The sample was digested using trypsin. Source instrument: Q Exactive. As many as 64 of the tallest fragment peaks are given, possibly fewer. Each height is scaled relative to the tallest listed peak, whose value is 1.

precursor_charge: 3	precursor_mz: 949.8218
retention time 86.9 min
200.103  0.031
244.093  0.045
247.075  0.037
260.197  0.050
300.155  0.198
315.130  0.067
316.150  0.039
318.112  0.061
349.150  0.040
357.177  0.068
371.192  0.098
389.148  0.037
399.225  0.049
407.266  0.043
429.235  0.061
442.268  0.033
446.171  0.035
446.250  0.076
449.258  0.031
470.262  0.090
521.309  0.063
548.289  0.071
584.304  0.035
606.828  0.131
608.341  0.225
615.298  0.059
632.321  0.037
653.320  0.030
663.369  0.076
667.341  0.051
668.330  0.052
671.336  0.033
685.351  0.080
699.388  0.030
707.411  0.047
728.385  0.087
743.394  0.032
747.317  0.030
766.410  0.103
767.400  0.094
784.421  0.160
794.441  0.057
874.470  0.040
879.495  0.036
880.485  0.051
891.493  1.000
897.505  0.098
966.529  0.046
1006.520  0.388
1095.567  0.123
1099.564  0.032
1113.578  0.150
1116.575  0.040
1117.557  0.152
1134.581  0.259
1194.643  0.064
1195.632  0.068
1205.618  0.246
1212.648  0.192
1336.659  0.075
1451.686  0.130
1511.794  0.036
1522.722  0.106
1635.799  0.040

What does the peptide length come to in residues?
It contains 27 residues.

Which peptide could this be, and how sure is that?
IADAVNTVLSEVIADMAQDPSVSNFIK - 99%

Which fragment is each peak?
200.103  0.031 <int AQ>
244.093  0.045 <int QD>
247.075  0.037 <int DM>
260.197  0.050 <y2>
300.155  0.198 <b3>
315.130  0.067 <int AQD>
316.150  0.039 <int SEV>
318.112  0.061 <int ADM>
349.150  0.040 <int SNF>
357.177  0.068 <int ADAV>
371.192  0.098 <b4>
389.148  0.037 <int ADMA>
399.225  0.049 <int VIAD>
407.266  0.043 <y3>
429.235  0.061 <int VLSE>
442.268  0.033 <a5>
446.171  0.035 <int DMAQ>
446.250  0.076 <y8^2>
449.258  0.031 <?>
470.262  0.090 <b5>
521.309  0.063 <y4>
548.289  0.071 <?>
584.304  0.035 <b6>
606.828  0.131 <?>
608.341  0.225 <y5>
615.298  0.059 <?>
632.321  0.037 <?>
653.320  0.030 <?>
663.369  0.076 <?>
667.341  0.051 <b7-H2O>
668.330  0.052 <b7-NH3>
671.336  0.033 <?>
685.351  0.080 <b7>
699.388  0.030 <?>
707.411  0.047 <y6>
728.385  0.087 <?>
743.394  0.032 <?>
747.317  0.030 <?>
766.410  0.103 <b8-H2O>
767.400  0.094 <b8-NH3>
784.421  0.160 <b8>
794.441  0.057 <y7>
874.470  0.040 <y8-NH3>
879.495  0.036 <b9-H2O>
880.485  0.051 <b9-NH3>
891.493  1.000 <y8>
897.505  0.098 <b9>
966.529  0.046 <b10-H2O>
1006.520  0.388 <y9>
1095.567  0.123 <b11-H2O>
1099.564  0.032 <?>
1113.578  0.150 <b11>
1116.575  0.040 <y10-H2O>
1117.557  0.152 <y10-NH3>
1134.581  0.259 <y10>
1194.643  0.064 <b12-H2O>
1195.632  0.068 <b12-NH3>
1205.618  0.246 <y11>
1212.648  0.192 <b12>
1336.659  0.075 <y12>
1451.686  0.130 <y13>
1511.794  0.036 <b15>
1522.722  0.106 <y14>
1635.799  0.040 <y15>

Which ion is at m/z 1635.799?
Peak at m/z 1635.799, assigned y15: the last 15 residues (IADMAQDPSVSNFIK), charge 1+.

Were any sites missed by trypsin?
No, none.

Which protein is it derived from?
Lipoprotein (GPY51_11055, A0A6L9JKN6), residues 162 to 188.